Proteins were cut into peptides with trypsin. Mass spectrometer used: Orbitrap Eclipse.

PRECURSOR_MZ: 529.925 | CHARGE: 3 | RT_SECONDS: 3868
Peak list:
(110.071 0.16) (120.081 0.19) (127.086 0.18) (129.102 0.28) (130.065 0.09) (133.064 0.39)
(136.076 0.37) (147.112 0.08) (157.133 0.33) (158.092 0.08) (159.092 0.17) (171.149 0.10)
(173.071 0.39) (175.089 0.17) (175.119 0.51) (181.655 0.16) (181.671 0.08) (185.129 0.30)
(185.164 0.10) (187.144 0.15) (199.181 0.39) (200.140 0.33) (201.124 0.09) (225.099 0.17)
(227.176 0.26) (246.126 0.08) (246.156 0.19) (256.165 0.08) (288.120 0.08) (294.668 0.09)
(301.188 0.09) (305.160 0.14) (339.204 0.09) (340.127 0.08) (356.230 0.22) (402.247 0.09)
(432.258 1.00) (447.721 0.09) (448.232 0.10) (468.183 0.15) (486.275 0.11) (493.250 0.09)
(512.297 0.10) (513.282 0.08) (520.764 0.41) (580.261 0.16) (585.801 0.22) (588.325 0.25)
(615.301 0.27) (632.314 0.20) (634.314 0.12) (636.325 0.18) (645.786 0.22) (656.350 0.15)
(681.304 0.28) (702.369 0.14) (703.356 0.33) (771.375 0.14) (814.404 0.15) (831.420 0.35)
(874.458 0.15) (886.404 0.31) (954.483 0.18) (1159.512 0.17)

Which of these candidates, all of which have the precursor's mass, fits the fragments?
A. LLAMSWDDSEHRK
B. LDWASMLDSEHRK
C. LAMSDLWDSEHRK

A, namely LLAMSWDDSEHRK. The b and y ions that match come to 10 for A, 3 for B and 4 for C.

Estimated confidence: secure
Ions assigned:
m/z 110.071: imm(H)
m/z 129.102: y1-H2O
m/z 147.112: y1
m/z 159.092: imm(W)
m/z 199.181: a2
m/z 227.176: b2
m/z 580.261: y9^2+
m/z 645.786: y10^2+
m/z 656.350: y5
m/z 681.304: y11^2+
m/z 702.369: b6
m/z 771.375: y6
m/z 886.404: y7
m/z 1159.512: y9